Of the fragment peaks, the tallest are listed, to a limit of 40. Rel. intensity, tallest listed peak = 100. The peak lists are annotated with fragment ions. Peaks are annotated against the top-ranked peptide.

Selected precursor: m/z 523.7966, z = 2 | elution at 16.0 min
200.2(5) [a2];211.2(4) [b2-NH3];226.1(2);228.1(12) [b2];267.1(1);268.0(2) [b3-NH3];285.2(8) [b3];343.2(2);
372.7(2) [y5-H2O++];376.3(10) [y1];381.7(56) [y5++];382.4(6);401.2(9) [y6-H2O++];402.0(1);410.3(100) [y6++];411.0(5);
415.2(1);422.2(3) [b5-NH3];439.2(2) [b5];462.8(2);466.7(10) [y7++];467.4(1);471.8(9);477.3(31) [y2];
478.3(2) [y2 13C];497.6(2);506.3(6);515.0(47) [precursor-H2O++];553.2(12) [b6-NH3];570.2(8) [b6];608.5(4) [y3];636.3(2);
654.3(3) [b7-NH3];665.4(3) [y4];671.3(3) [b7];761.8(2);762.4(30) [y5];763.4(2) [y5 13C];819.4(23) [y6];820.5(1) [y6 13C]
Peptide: NLGPGMTK(+229.16)
Est. probability: 0.99
PTMs: a TMT 6/10/11-plex tag on K8
Molecular formula: C42[13C]4H80N11[15N]O13S
Theoretical neutral mass: 1045.5793 Da
Precursor error: -0.6 ppm
Explained intensity: 90%
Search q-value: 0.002
Residues the ladder does not order: none

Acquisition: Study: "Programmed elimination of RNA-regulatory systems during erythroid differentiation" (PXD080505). The study covers Homo sapiens and Mus musculus. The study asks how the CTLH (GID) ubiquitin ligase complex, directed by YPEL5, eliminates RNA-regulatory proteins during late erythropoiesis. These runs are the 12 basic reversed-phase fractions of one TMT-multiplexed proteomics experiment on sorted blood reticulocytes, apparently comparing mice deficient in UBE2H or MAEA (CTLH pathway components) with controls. Recorded for this sample: material: sorted blood reticulocytes; method: TMT multiplexed, SPS-MS3 with FAIMS; fraction: BPRP fraction 12. Protease: trypsin. Fragment ions were generated by CID. Low-resolution MS/MS; allow 0.5 m/z on fragment masses.